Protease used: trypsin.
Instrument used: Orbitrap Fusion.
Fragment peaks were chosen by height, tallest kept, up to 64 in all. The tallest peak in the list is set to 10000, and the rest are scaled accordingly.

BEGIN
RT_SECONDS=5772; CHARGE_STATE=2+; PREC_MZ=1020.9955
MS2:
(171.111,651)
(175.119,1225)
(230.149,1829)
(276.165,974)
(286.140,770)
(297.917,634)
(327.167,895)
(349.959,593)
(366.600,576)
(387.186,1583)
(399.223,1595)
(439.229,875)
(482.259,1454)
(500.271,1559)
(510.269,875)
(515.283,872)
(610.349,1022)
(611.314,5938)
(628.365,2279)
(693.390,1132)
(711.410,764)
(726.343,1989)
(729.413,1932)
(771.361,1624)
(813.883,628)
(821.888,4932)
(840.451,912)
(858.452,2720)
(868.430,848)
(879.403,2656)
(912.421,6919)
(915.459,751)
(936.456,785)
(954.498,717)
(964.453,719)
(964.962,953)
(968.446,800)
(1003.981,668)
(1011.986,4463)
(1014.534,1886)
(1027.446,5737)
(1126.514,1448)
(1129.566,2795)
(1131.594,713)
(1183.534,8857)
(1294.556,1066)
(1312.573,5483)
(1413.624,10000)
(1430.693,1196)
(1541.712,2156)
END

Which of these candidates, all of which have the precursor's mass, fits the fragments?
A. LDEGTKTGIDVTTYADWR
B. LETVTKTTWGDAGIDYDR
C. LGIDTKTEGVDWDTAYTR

Option C. Tally of matched b and y ions: 5 for A, 2 for B and 26 for C.

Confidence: 99%
Peak assignments: {"175.119": "y1", "276.165": "y2", "439.229": "y3", "510.269": "y4", "611.314": "y5", "726.343": "y6", "912.421": "y7", "1027.446": "y8", "1126.514": "y9", "1183.534": "y10", "1312.573": "y11", "1413.624": "y12", "1541.712": "y13", "771.361": "y13(2+)", "821.888": "y14(2+)", "879.403": "y15(2+)", "964.453": "y17(2+)", "171.111": "b2", "399.223": "b4", "500.271": "b5", "628.365": "b6", "729.413": "b7", "858.452": "b8", "1014.534": "b10", "1129.566": "b11", "1430.693": "b13", "1294.556": "y11-H2O", "482.259": "b5-H2O", "610.349": "b6-H2O", "711.410": "b7-H2O", "840.451": "b8-H2O", "1011.986": "parent-H2O(2+)", "230.149": "internal-TK", "286.140": "internal-GID", "387.186": "internal-GIDT", "964.962": "y17(2+) iso1"}